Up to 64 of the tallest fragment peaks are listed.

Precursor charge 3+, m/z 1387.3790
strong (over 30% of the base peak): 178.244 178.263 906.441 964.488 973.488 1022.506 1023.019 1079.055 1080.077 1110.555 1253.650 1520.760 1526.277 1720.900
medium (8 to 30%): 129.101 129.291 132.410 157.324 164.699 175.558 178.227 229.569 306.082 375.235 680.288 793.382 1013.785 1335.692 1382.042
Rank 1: KYGSEDILSELVSEAVSHVLPVAQQAGEIPYFNVDSIR [toss-up]
Neutral mass: 4159.115 Da
Fragment annotation: 375.235 = y3+ | 1110.555 = y9+ | 680.288 = b6+ | 793.382 = b7+ | 906.441 = b8+ | 1022.506 = b19++ | 1079.055 = b20++

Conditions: The sample: organism: Saccharomyces cerevisiae. The peptides result from digestion with trypsin. Fragmentation mode: HCD.